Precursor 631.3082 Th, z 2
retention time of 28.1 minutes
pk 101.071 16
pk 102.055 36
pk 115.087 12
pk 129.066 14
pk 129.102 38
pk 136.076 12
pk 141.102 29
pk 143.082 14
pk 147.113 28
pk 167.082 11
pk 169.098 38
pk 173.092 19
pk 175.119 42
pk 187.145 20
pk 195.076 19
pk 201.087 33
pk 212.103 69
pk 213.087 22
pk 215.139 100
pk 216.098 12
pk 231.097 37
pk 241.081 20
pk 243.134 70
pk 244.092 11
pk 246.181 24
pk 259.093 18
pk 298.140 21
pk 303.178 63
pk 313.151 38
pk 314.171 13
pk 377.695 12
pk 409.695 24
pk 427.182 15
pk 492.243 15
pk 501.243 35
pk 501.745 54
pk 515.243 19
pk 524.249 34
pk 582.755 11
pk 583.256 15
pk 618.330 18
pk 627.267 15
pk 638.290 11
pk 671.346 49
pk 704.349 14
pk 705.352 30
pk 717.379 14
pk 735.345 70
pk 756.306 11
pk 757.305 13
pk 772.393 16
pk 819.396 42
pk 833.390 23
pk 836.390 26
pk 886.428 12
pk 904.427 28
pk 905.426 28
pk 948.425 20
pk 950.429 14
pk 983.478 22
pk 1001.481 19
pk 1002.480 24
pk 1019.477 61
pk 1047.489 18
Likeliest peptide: LEAENSSLN(deam)QR 0.90
Mods: deamidation on N9; Intensity explained: 28%; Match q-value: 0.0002; Observed mass: 1260.602 Da; Order not shown by the fragments: L1-E2, S6-N9
Fragment annotation:
imm(Q) 101.07
imm(E) 102.06
y1 175.12
a2 215.14
b2 243.13
y2 303.18
b3 314.17
b6-NH3 627.27
y6 705.35
y7 819.40
y9 1019.48

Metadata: Derived from Drosophila melanogaster. The peptides come from proteins digested with trypsin. Acquired on Q Exactive with HCD.